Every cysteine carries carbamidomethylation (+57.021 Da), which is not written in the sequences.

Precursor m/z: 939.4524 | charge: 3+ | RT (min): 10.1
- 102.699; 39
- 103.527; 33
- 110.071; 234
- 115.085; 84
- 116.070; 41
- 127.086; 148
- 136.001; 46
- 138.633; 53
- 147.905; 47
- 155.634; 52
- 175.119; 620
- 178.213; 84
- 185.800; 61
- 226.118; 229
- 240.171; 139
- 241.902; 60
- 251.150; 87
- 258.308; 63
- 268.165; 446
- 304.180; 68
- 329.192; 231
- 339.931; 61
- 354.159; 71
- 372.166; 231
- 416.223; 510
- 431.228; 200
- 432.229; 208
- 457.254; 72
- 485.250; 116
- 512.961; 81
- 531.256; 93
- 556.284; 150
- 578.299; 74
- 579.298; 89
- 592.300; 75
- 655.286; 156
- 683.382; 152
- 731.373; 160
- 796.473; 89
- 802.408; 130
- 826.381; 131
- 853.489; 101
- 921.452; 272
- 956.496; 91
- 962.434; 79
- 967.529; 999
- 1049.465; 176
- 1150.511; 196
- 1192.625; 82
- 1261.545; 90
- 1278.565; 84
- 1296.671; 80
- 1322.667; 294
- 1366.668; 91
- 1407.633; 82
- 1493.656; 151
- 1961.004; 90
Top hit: RLELGNLGNPQMSQQTSCASLDSPGR (0.99)
Mods: only the fixed ones
Elemental formula: C113H190N38O42S2
Calculated monoisotopic mass: 2815.3341 Da
Explained intensity: 50%
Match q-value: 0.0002
Observed mass: 2815.335 Da
Ions assigned: 127.086 b2-17(2+); 175.119 y1; 226.118 internal PQ; 329.192 y3; 416.223 y4; 531.256 y5; 683.382 b6; 731.373 y7; 796.473 b7; 802.408 y8; 853.489 b8; 962.434 y9; 967.529 b9; 1049.465 y10; 1150.511 y11; 1192.625 b11; 1261.545 y12-17; 1278.565 y12; 1493.656 y14

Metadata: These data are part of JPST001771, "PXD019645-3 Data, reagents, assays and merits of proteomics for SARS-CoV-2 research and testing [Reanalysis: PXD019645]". Conditions of this sample: material: cells. Digestion: trypsin. Spectra were acquired on Orbitrap Fusion Lumos.